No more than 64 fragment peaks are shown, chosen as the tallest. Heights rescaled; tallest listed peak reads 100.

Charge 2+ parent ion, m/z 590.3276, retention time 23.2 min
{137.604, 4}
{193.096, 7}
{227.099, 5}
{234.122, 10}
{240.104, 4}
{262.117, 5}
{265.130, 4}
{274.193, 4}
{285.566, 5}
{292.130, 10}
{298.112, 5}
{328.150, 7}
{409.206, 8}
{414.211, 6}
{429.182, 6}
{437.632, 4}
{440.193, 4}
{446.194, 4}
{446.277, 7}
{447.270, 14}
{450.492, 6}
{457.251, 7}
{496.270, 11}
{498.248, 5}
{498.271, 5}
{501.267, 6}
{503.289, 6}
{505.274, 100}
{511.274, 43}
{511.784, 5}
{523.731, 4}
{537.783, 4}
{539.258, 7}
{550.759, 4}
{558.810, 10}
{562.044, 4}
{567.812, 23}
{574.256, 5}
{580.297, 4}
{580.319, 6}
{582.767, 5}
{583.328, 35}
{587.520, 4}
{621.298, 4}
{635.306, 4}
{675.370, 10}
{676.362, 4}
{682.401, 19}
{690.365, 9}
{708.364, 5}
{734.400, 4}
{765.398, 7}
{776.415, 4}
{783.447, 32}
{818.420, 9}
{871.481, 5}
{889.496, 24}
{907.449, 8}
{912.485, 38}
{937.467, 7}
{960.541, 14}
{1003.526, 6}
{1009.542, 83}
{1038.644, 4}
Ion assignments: 446.277 y4 | 583.328 y5 | 682.401 y6 | 783.447 y7 | 912.485 y8 | 1009.542 y9 | 505.274 y9++ | 498.248 b4 | 496.270 y9-H2O++ | 409.206 b7-H2O++ | 328.150 int PET
Peptide matches:
* (cam)-LPETVHTAVR [highly likely, 85%]
Chemical formula: C51H86N16O16 | Intensity explained: 47% | Protein's organism: Homo sapiens

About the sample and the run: Source species: Homo sapiens. Sample conditions: strain: FreeStyle 293-F; material: cells; treatment: vehicle (DMSO); time: 10 min. Digestion was done with trypsin.